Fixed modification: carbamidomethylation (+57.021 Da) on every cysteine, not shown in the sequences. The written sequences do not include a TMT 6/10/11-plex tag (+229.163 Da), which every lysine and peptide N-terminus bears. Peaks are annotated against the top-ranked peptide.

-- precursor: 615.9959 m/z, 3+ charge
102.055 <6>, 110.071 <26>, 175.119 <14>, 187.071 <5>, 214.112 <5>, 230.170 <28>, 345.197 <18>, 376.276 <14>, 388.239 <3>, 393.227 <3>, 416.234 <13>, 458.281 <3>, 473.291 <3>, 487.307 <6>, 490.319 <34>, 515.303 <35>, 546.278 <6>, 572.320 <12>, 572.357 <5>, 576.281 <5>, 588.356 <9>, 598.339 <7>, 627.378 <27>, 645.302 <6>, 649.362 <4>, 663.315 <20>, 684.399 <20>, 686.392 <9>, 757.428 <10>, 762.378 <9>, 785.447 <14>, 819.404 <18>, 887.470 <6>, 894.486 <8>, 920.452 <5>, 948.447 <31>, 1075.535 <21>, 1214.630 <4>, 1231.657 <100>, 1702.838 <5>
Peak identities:
mz,ion
376.276,y1 +K
490.319,y2 +N
627.378,y3 +H
684.399,y4 +G
785.447,y5 +T
393.227,y5^2
345.197,b1 +D
576.281,b4 +SGS
663.315,b5 +S
762.378,b6 +V
819.404,b7 +G
948.447,b8 +E
473.291,y2-NH3
645.302,b5-H2O
920.452,a8
187.071,internal GE
102.055,imm. E
110.071,imm. H
230.170,tag ion
Peptide call: DSGSSVGEITGHNK 0.99
Theoretical neutral mass: 1844.9634 Da; Explained intensity: 50%; Bonds covered: 11 of 13; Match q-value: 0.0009; Protein: WD repeat-containing protein 1 (WDR1, O75083); Residues: 134-147; Precursor neutral mass: 1844.966 Da; Residues the ladder does not order: S2-S4

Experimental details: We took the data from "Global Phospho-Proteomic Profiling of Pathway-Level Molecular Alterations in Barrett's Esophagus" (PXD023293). The sample comes from Homo sapiens. Conditions of this sample: material: esophageal biopsy; multiplexed: Barrett's esophagus, paired adjacent normal and non-Barrett's control biopsies. Cleaved with trypsin. Measurements were performed with Q Exactive HF-X as the instrument. The peak lists were processed by MaxQuant, which moves fragments of known charge to their 1+ m/z.